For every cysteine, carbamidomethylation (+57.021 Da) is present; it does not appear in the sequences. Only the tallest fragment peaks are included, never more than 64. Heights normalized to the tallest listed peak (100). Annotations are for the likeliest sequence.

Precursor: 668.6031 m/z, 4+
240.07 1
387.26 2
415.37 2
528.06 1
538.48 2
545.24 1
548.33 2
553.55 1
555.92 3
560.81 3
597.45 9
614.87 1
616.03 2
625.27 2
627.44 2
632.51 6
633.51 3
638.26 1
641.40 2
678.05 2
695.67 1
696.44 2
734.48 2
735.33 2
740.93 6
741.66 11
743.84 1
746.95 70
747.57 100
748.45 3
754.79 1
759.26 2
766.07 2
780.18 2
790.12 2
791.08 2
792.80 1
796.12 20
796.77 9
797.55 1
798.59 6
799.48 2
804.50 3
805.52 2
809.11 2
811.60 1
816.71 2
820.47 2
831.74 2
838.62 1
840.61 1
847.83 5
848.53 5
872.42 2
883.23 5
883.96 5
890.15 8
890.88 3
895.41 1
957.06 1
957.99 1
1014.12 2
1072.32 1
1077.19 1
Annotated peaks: 632.51 y5; 633.51 y5 M+1; 678.05 y11++; 747.57 y6; 748.45 y6 M+1; 759.26 b7; 796.12 y20+++; 798.59 y13++
Peptide matches:
1) EGVFPDNFAVQINELDK[+8.0142]DFPK[+8.0142]PK[+8.0142] (99%)
PTMs: a heavy SILAC label on K17, a heavy SILAC label on K21 and a heavy SILAC label on K23; Backbone bonds with an ion: 6 of 22; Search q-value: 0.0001; Organism: Homo sapiens; Stretches of unproven order: E1-V3, F4-N7, F8-V10, Q11-I12, N13-K17, F19-K23

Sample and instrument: The sample under study is from Homo sapiens. The sample: strain: RPE-1; material: cell lysate; extract: GFP nanotrap immunoprecipitation; silac channels: GFP (light), GFP-SNX3 (medium), GFP-SNX12 (heavy). The digestion used trypsin. Spectra from LTQ Orbitrap Velos, fragmentation method CID. The fragment scans are low resolution (about ±0.5 m/z).